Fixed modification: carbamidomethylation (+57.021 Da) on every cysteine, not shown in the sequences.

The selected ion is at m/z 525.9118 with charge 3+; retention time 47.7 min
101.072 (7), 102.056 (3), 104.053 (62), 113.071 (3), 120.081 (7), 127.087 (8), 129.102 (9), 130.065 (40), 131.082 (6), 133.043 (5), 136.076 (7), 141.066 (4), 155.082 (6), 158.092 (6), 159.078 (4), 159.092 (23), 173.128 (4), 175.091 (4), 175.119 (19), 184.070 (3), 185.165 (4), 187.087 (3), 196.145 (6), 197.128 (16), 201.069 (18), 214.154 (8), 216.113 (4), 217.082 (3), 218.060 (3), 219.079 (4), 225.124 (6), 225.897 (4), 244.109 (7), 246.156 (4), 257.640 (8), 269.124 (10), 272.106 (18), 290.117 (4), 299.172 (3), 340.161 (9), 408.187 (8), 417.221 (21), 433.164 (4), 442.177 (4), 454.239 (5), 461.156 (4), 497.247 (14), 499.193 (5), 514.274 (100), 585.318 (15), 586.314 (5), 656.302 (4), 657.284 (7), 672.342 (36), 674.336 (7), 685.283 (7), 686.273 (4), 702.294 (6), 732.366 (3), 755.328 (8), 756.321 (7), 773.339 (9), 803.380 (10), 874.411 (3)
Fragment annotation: y1 = 175.119; y2 = 246.156; y4 = 417.221; y5 = 514.274; y5(2+) = 257.640; y6 = 585.318; y7 = 672.342; y8 = 803.380; y9 = 874.411; b3 = 299.172; b6 = 702.294; b7 = 773.339; y1-NH3 = 158.092; y5-NH3 = 497.247; b2-NH3 = 225.124; b4-NH3 = 442.177; b5-NH3 = 499.193; b6-NH3 = 685.283; b7-H2O = 755.328; b7-NH3 = 756.321; a1 = 101.072; a2 = 214.154; internal PG-CO = 127.087; internal SA-CO = 131.082; internal SA-H2O = 141.066; internal PG = 155.082; internal SA = 159.078; internal MS-H2O = 201.069; internal GW-CO = 216.113; internal GC = 218.060; internal MS = 219.079; internal GW = 244.109; internal PGN = 269.124; internal AMS-H2O = 272.106; internal AMS = 290.117; internal APGN = 340.161; internal GCGW = 461.156; imm. M = 104.053; imm. C(cam) = 133.043; imm. W = 159.092; y6+i = 586.314
Plausible peptides:
- QLGCGWAMSAPGNAR 0.99
PTMs: only the fixed ones
Molecular formula: C65H102N22O20S2
Calculated monoisotopic mass: 1574.7082 Da
Explained intensity: 76%
Bonds covered: 9 of 14
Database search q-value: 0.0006
Order not fixed by the main ion series: Q1-G3, C4-W6, G12-N13

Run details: A metaproteomics workflow combining differential centrifugation, filtration and free-flow isoelectric focusing (FFIEF) was developed to reduce host interference and enrich low-abundant bacteria in saliva. Pooled saliva microbiome samples from healthy subjects and lung cancer patients were fractionated into 8 FFIEF fractions and compared to characterise lung cancer-associated bacteria and functions. The digestion used trypsin. The mass spectrometer used was Q Exactive Plus, with HCD as the fragmentation method.